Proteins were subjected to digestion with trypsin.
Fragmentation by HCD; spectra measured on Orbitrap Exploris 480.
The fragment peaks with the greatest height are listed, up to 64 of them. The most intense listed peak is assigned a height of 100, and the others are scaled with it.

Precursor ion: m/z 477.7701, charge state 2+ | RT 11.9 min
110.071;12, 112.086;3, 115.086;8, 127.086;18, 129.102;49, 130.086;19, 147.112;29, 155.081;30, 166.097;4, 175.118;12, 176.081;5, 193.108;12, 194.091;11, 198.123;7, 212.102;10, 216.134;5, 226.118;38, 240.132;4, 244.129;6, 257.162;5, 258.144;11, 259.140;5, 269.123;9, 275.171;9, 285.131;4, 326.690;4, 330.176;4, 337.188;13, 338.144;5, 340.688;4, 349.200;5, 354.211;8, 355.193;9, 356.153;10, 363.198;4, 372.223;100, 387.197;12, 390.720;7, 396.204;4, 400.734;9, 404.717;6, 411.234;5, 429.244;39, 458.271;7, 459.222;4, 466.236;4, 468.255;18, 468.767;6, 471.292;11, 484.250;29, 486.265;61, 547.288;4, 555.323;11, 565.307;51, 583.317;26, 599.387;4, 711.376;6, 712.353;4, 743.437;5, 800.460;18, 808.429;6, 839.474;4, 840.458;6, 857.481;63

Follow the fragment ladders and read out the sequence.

With a charge of 2+, the precursor at m/z 477.7701 amounts to 953.526 Da as a neutral molecule.

y series, reading in from the C-terminus, initial value water plus a proton (19.018):
y1 147.112: +128.094 = K
y2 275.171: +128.059 = Q
y3 372.223: +97.052 = P
y4 471.292: +99.069 = V
y5 599.387: +128.095 = K
y7 743.437: +144.050 = maybe G + S; order not shown
y8 800.460: +57.023 = G
y9 857.481: +57.021 = G
From the last y ion up to MH+: 97.05 = P

Reading the b ions from the N-terminus, with a proton (1.007) as the start:
b2 155.081: +154.074 = maybe G + P; order not shown
b3 212.102: +57.021 = G
b4 269.123: +57.021 = G
b5 356.153: +87.030 = S
b6 484.250: +128.097 = K
b7 583.317: +99.067 = V
b9 808.429: +225.112 = maybe P + Q; order not shown
Whole peptide (MH+, less water) minus the last b ion: 128.09 = K

matched_peptide = PGGGSKVPQK; calculated_mass = 953.529 Da.

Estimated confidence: high, 99%
What each peak is:
m/z 127.086: a2
m/z 129.102: y1-H2O
m/z 130.086: y1-NH3
m/z 147.112: y1
m/z 155.081: b2
m/z 194.091: b3-H2O
m/z 198.123: internal PQ-CO
m/z 212.102: b3
m/z 216.134: internal SK
m/z 226.118: internal PQ
m/z 257.162: y2-H2O
m/z 258.144: y2-NH3
m/z 269.123: b4
m/z 275.171: y2
m/z 330.176: internal GGSK
m/z 338.144: b5-H2O
m/z 340.688: b8^2
m/z 354.211: y3-H2O
m/z 355.193: y3-NH3
m/z 356.153: b5
m/z 372.223: y3
m/z 396.204: b9-NH3^2
m/z 400.734: y8^2
m/z 404.717: b9^2
m/z 429.244: y9^2
m/z 466.236: b6-H2O
m/z 468.767: precursor-H2O^2
m/z 471.292: y4
m/z 484.250: b6
m/z 555.323: a7
m/z 565.307: b7-H2O
m/z 583.317: b7
m/z 599.387: y5
m/z 743.437: y7
m/z 800.460: y8
m/z 808.429: b9
m/z 839.474: y9-H2O
m/z 840.458: y9-NH3
m/z 857.481: y9